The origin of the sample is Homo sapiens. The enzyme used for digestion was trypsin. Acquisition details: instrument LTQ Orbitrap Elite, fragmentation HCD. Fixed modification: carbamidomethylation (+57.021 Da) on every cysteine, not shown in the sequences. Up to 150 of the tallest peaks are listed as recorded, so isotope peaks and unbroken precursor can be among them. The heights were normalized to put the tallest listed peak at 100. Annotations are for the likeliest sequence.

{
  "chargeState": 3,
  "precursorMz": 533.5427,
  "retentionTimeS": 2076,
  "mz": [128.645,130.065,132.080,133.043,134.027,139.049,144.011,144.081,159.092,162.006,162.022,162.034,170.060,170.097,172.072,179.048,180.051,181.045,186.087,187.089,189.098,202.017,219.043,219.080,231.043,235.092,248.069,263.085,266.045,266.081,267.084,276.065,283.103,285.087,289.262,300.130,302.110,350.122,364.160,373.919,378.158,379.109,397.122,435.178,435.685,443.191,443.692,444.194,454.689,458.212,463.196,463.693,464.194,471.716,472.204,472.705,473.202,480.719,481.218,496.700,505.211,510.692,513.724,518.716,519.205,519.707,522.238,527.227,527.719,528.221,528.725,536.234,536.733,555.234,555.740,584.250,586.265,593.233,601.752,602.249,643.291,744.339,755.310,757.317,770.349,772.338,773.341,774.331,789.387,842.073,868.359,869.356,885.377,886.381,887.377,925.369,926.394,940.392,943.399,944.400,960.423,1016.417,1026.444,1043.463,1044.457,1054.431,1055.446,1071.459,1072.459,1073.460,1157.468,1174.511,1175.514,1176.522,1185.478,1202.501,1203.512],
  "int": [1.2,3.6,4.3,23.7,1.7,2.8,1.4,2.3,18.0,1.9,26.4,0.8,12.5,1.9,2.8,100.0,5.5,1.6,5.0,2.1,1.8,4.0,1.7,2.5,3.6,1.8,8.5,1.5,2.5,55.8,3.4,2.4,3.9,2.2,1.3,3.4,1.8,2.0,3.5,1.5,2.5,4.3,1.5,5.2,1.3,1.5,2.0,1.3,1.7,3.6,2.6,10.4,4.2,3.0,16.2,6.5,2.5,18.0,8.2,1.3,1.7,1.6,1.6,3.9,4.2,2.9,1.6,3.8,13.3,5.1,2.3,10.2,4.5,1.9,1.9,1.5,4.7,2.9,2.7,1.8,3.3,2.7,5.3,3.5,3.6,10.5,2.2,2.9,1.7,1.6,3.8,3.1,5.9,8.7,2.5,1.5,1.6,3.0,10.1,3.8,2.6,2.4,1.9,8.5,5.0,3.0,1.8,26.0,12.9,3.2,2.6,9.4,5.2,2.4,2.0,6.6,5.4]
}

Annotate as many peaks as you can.
ion	m/z
y(1)	179.048
y(2)	266.081
y(3)	397.122
b(2)	302.110
b(3)	458.212
b(4)	586.265
b(5)	643.291
b(6)	772.338
b(7)	886.381
b(7)++	443.692
b(8)	943.399
b(8)++	472.204
b(9)	1071.459
b(9)++	536.234
b(10)	1202.501
b(10)++	601.752
y(2)-H2O	248.069
y(3)-H2O	379.109
b(6)-NH3	755.310
b(6)-NH3++	378.158
b(7)-H2O	868.359
b(7)-NH3++	435.178
b(8)-H2O++	463.196
b(8)-NH3++	463.693
b(9)-NH3	1054.431
b(9)-H2O++	527.227
b(9)-NH3++	527.719
b(10)-NH3	1185.478
b(10)-NH3++	593.233
a(6)	744.339
a(9)	1043.463
a(10)	1174.511
NG internal	172.072
QG internal	186.087
MS internal	219.080
NGQ internal	300.130
MMS internal	350.122
immonium C(cam)	133.043
immonium W	159.092
y(1) isotope	180.051
y(2) isotope	267.084
b(7)++ isotope	444.194
b(8)-NH3++ isotope	464.194
b(8)++ isotope	472.705
b(8)++ 2nd isotope	473.202
b(9)-NH3++ isotope	528.221
b(9)-NH3++ 2nd isotope	528.725
b(9)++ isotope	536.733
b(10)++ isotope	602.249
b(6) isotope	773.341
b(7)-H2O isotope	869.356
b(7) isotope	887.377
b(8) isotope	944.400
a(9) isotope	1044.457
b(9) isotope	1072.459
b(9) 2nd isotope	1073.460
a(10) isotope	1175.514
a(10) 2nd isotope	1176.522
b(10) isotope	1203.512

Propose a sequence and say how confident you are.
WDRQGENGQMMSC
Estimated confidence: 99%

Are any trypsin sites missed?
Cleavage was missed after R3, for a total of 1.

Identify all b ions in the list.
b2, b3, b4, b5, b6, b7, b8, b9 and b10.

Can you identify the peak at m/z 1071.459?
m/z 1071.459, ion b(9), the first 9 residues (WDRQGENGQ), charge 1+.

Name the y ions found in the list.
y1, y2 and y3.